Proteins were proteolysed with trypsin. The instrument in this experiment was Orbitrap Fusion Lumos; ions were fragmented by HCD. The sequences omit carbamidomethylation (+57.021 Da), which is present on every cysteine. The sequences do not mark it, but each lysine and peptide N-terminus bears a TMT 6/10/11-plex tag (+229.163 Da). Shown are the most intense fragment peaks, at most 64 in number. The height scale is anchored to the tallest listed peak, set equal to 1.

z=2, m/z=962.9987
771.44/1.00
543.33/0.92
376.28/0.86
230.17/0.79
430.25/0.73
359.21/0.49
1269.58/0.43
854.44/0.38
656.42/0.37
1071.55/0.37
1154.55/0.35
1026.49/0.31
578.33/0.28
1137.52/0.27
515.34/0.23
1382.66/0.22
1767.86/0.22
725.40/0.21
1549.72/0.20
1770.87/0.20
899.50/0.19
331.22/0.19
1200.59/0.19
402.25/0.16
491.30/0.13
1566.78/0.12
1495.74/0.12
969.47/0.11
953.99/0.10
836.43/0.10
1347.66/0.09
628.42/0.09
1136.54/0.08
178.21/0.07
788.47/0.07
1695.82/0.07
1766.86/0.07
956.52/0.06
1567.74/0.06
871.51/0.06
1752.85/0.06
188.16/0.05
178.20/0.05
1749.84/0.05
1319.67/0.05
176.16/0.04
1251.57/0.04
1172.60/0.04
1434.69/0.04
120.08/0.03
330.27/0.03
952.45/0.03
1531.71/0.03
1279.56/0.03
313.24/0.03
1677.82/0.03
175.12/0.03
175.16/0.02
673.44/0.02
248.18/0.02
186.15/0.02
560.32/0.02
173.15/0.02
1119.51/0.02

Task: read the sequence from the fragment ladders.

Precursor m/z 962.9987, charge 2+, neutral mass 1923.983 Da.

The y-ion series, read from the C-terminus, with a start of 19.018 (water plus a proton):
y1 376.28: +357.26 = K(+229.16)
y2 491.30: +115.02 = D
y3 578.33: +87.03 = S
y4 725.40: +147.07 = F
y5 854.44: +129.04 = E
y6 969.47: +115.03 = D
y7 1026.49: +57.02 = G
y8 1154.55: +128.06 = Q
y9 1269.58: +115.03 = D
y10 1382.66: +113.08 = L/I
y11 1495.74: +113.08 = L/I
y12 1566.78: +71.04 = A
How far from the last y ion to MH+? 358.21 = E with the terminal +229.16

b ladder, read from the N-terminal end, beginning with a proton (1.007):
b1 359.21: +358.20 = E with the terminal +229.16
b2 430.25: +71.04 = A
b3 543.33: +113.08 = L/I
b4 656.42: +113.09 = L/I
b5 771.44: +115.02 = D
b6 899.50: +128.06 = Q
b7 956.52: +57.02 = G
b8 1071.55: +115.03 = D
b9 1200.59: +129.04 = E
b10 1347.66: +147.07 = F
b11 1434.69: +87.03 = S
b12 1549.72: +115.03 = D
Delta (MH+ - H2O - last b): 357.26 = K(+229.16)

With a calculated mass of 1923.983 Da, EALIDQGDEFSDK is the matched peptide. Note that the steps do not separate L from I.

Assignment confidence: near certain, 99%
Marked peaks: immonium F 120.08, whole tag 230.17, a(1) 331.22, b(1) 359.21, y(1) 376.28, a(2) 402.25, b(2) 430.25, y(2) 491.30, a(3) 515.34, b(3) 543.33, y(3)-H2O 560.32, y(3) 578.33, a(4) 628.42, b(4) 656.42, y(4) 725.40, b(5) 771.44, y(5)-H2O 836.43, y(5) 854.44, a(6) 871.51, b(6) 899.50, y(6)-NH3 952.45, p-H2O 2+ 953.99, b(7) 956.52, y(6) 969.47, y(7) 1026.49, b(8) 1071.55, y(8)-H2O 1136.54, y(8)-NH3 1137.52, y(8) 1154.55, a(9) 1172.60, b(9) 1200.59, y(9)-H2O 1251.57, y(9) 1269.58, a(10) 1319.67, b(10) 1347.66, y(10) 1382.66, b(11) 1434.69, y(11) 1495.74, b(12)-H2O 1531.71, b(12) 1549.72, y(12) 1566.78